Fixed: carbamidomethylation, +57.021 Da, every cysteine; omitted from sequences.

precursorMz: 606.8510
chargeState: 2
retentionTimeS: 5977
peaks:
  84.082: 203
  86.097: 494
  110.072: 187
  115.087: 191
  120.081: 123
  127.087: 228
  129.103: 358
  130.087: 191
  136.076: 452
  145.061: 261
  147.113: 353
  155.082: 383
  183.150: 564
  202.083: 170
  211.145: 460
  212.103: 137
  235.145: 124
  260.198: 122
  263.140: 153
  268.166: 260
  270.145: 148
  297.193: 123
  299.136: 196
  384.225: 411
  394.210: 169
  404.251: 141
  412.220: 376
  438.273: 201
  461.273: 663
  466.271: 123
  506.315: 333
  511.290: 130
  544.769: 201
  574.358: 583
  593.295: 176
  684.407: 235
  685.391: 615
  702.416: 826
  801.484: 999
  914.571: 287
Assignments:
84.082: Imm-K-NH3
86.097: Imm-L/I
127.087: internal GP-CO
129.103: y1-H2O
130.087: y1-NH3
145.061: b2
147.113: y1
155.082: internal GP
183.150: internal PL-CO
202.083: b3
211.145: internal PL
212.103: internal GGP
260.198: y2
268.166: internal GPL
299.136: b4
384.225: a5
394.210: b5-H2O
404.251: y4
412.220: b5
438.273: internal PLVQ
461.273: y5
506.315: y10 2+
511.290: b6
574.358: y6
684.407: y7-H2O
685.391: y7-NH3
702.416: y7
801.484: y8
914.571: y9
Putative peptide: SGGPLVQLGGSLK (prob. 99%)
Mods: none | Chemical formula: C53H93N15O17 | Explained intensity: 84% | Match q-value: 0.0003 | Precursor neutral mass: 1211.687 Da | Cleavage: one end was not made by the enzyme

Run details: The proteins were cleaved with trypsin. Fragmentation: HCD; instrument: Q Exactive HF.